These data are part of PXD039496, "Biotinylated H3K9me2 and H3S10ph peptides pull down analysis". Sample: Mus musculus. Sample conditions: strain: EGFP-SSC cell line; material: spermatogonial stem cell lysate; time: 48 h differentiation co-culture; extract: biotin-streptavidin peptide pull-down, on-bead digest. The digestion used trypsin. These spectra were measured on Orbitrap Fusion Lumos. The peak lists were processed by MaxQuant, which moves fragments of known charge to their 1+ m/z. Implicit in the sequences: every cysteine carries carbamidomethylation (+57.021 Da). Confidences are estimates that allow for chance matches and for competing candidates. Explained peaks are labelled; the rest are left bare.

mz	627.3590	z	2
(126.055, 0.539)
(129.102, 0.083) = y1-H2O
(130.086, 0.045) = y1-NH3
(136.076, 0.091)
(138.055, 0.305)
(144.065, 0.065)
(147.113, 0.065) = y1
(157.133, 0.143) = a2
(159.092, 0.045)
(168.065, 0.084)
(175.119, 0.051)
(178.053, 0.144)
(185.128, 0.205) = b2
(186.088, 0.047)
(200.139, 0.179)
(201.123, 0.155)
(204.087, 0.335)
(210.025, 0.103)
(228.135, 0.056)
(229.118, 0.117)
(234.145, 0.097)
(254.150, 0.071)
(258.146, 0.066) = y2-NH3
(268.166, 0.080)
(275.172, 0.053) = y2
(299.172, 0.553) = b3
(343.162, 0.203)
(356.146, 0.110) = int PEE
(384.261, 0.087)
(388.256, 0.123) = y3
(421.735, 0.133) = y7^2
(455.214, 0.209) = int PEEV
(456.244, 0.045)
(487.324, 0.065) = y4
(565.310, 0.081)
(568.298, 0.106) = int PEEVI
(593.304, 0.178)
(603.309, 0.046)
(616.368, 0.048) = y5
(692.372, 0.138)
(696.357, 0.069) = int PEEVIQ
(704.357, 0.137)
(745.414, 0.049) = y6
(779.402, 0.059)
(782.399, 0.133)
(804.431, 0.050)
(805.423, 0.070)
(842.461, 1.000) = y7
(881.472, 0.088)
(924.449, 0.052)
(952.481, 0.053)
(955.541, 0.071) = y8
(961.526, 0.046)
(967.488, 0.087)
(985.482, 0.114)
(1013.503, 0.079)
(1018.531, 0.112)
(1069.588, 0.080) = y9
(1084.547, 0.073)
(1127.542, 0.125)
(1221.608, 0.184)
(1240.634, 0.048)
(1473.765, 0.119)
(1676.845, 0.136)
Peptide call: LANLPEEVIQK, probability 0.99
Mods: none
Calculated mass: 1252.7027 Da
Precursor error: +0.6 ppm
Explained intensity: 39%
Backbone bonds with an ion: 9 of 10
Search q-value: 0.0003
Taxon: Mus musculus
Observed mass: 1252.703 Da